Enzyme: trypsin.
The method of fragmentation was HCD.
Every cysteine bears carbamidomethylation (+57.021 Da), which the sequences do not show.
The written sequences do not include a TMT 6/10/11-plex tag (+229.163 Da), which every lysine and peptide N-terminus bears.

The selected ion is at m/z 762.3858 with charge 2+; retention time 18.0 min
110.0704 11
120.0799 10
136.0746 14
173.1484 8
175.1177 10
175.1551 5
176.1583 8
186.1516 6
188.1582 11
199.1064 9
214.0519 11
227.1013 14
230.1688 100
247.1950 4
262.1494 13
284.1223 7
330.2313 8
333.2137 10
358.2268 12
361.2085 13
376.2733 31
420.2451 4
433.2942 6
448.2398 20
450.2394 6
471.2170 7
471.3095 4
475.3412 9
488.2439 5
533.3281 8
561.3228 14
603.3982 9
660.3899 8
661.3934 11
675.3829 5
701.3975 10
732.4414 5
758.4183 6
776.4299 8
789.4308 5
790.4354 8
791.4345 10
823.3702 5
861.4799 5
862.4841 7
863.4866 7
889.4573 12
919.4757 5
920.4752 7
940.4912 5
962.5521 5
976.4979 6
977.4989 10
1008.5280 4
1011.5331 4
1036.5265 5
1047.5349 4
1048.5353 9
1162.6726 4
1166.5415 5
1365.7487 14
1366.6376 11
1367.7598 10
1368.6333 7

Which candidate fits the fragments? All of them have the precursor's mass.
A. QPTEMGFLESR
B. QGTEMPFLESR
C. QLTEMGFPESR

C

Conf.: very high
Marked peaks: 230.1688: cleaved tag; 262.1494: y2+; 889.4573: b6+; 358.2268: b1+; 701.3975: b4+; 175.1177: y1+; 120.0799: imm(F); 330.2313: a1+; 471.2170: y4-NH3+; 823.3702: y7+; 1036.5265: b7+; 1166.5415: y10+; 488.2439: y4+; 471.3095: b2+; 1008.5280: a7+